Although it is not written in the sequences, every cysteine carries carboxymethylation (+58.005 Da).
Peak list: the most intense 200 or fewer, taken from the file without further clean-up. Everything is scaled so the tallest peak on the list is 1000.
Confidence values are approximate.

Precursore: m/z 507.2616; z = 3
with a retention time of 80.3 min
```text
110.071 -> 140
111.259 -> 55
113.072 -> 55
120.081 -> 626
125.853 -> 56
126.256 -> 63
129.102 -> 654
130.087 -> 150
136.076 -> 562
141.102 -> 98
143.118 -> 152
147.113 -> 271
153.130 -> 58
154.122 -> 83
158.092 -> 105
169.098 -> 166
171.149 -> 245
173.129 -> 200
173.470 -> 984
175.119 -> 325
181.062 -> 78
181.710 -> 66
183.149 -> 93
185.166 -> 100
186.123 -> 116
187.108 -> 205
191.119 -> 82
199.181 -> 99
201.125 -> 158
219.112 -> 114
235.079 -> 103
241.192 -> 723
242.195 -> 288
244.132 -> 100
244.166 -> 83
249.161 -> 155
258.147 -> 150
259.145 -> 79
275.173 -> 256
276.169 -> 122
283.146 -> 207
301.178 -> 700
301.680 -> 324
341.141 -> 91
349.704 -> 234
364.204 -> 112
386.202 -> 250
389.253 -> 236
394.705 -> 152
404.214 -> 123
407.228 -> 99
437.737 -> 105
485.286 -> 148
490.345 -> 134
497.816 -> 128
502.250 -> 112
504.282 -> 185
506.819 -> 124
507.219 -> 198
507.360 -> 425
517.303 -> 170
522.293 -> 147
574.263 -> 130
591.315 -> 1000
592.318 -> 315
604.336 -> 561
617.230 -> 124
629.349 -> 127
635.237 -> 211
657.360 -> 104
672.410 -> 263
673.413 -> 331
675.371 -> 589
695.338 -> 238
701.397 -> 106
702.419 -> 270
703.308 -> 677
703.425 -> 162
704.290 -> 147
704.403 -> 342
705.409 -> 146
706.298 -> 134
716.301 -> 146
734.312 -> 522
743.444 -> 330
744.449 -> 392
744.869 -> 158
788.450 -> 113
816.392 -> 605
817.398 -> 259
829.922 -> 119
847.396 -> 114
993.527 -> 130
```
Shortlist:
  STRNDELLSDLTR [99%]
Mods: none | Formula: C61H106N20O25 | Theoretical neutral mass: 1518.7638 Da | Precursor mass error: -0.5 ppm | Backbone bonds with an ion: 8 of 12 | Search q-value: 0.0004 | Organism: Homo sapiens | Measured neutral mass: 1518.763 Da | Stretches of unproven order: S1-D5
Annotation: 158.092 is y(1)-NH3, 175.119 is y(1), 186.123 is y(3)-H2O++, 244.132 is y(4)-NH3++, 259.145 is y(2)-NH3, 276.169 is y(2), 389.253 is y(3), 504.282 is y(4), 574.263 is b(5), 591.315 is y(5), 592.318 is y(5) isotope, 703.308 is b(6), 704.403 is y(6), 705.409 is y(6) isotope, 816.392 is b(7), 817.398 is b(7) isotope
Apparently also in the isolation window: CTDKEVLASLEQK, 3+, precursor 507.92. Ions: 147.113 is y(1), 275.173 is y(2), 517.303 is y(4), 604.336 is y(5), 635.237 is b(5), 675.371 is y(6), 734.312 is b(6), 847.396 is b(7)

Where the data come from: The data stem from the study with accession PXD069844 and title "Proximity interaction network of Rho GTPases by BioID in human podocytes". Sample organism: Homo sapiens. The sample: material: immortalized podocytes, streptavidin pulldown; treatment: BioID bait Cdc42; genotype: wild type. The digest was prepared with trypsin. Note that the instrument was Orbitrap Fusion.